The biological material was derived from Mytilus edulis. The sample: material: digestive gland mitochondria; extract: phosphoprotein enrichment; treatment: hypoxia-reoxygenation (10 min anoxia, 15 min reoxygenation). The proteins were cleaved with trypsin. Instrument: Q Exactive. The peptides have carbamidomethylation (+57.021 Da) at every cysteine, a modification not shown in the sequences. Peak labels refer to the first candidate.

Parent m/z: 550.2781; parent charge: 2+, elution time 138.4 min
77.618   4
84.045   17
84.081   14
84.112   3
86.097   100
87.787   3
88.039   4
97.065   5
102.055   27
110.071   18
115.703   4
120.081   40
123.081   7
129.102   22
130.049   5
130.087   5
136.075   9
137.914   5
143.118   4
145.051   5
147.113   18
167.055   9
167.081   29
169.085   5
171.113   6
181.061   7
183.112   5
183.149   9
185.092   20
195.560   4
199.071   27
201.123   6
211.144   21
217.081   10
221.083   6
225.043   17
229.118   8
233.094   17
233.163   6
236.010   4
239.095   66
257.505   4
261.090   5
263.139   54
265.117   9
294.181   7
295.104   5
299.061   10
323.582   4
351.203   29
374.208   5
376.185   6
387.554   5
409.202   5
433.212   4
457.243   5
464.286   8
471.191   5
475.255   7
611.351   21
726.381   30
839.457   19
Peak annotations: 147.113 y1 +K | 294.181 y2 +F | 351.203 y3 +G | 464.286 y4 +L | 611.351 y5 +F | 726.381 y6 +D | 839.457 y7 +L | 261.090 b2 +EM | 129.102 y1-18 | 130.087 y1-17 | 471.191 b4-18 | 102.055 a1 | 233.094 a2 | 376.185 int. LDF | 84.045 immonium E-18 | 84.081 immonium K-17 | 86.097 immonium L/I | 88.039 immonium D | 120.081 immonium F
Candidates:
#1 EMLDFLGFK, probability 99%
Molecular formula: C52H78N10O14S
Monoisotopic mass: 1098.5420 Da
Matched intensity: 46%
Bond coverage: 7 of 8
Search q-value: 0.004
Organism: Mytilus edulis
Specificity: one end was not made by the enzyme